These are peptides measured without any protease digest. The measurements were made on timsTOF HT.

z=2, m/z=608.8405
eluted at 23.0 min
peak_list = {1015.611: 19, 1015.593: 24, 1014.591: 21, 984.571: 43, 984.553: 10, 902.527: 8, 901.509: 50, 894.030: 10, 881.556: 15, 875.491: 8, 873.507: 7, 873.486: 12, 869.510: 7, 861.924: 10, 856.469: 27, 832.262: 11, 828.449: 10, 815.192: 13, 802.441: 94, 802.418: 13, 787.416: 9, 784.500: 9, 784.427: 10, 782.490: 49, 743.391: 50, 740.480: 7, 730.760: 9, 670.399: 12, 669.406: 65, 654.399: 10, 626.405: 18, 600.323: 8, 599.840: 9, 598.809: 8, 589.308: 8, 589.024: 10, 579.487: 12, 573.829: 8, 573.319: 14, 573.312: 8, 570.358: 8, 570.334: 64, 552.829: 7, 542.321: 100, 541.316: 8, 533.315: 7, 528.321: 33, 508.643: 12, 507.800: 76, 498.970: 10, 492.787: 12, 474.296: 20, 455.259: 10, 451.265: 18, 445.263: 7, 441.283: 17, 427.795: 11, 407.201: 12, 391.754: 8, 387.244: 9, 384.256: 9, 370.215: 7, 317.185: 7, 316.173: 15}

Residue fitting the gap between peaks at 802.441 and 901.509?
The separation is 99.068, consistent with valine (V) at residue mass 99.068.

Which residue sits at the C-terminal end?
Aspartate, written D.

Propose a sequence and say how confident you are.
AMLVGRDLKVD, probability 99%

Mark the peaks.
  474.30 y4
  589.31 y5
  802.44 y7
  901.51 y8
  451.27 y8^2+
  1014.59 y9
  507.80 y9^2+
  573.32 y10^2+
  316.17 b3
  743.39 b7
  856.47 b8
  984.57 b9
  492.79 b9^2+
  542.32 b10^2+
  784.43 y7-H2O
  533.32 b10-H2O^2+
  599.84 p-H2O^2+
  600.32 p-NH3^2+
  1015.59 y9 M+1

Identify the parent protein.
Leukotriene A-4 hydrolase (Lta4h, P24527), residues 601 to 611.

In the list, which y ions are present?
y4, y5, y7, y8, y9 and y10.

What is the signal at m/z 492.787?
That peak, m/z 492.787, is b9^2+: the first 9 residues (AMLVGRDLK), charge 2+.

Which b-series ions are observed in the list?
b3, b7, b8, b9 and b10.